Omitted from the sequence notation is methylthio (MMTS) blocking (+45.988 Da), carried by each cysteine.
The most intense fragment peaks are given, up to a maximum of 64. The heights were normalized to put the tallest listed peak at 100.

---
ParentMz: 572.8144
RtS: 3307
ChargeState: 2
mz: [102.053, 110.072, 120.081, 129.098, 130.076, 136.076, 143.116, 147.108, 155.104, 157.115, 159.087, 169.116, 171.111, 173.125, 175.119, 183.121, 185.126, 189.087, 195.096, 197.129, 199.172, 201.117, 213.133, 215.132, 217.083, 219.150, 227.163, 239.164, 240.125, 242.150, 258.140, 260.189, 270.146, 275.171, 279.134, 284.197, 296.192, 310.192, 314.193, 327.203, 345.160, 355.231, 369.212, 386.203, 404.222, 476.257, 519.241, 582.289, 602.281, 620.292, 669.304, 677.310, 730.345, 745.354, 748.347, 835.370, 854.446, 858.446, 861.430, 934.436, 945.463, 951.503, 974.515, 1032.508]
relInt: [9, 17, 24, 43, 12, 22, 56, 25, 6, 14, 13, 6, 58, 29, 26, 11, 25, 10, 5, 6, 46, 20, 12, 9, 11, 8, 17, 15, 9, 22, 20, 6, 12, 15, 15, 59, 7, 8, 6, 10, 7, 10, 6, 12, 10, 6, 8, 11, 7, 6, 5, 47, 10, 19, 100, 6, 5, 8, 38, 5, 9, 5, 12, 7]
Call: GILIAGTDEQK
Confidence: almost certain
Mods: none | Calculated monoisotopic mass: 1143.6136 Da | Precursor error: +0.6 ppm | Cleavages seen: 7 of 10 | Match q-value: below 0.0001 | Observed mass: 1143.614 Da | Order taken from the database: G1-I2, D8-E9, Q10-K11
Identified fragments:
* 102.053 = Imm-E
* 143.116 = a2
* 171.111 = b2
* 242.150 = IAG internal
* 275.171 = y2
* 284.197 = b3
* 355.231 = LIAG internal
* 386.203 = y3-H2O
* 519.241 = y4
* 602.281 = y5-H2O
* 620.292 = y5
* 677.310 = y6
* 748.347 = y7
* 861.430 = y8
* 974.515 = y9

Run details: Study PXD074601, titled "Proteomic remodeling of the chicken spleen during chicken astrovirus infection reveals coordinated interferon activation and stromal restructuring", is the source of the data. The biological material was derived from Gallus gallus. Protease: trypsin. Instrument for these spectra: Q Exactive.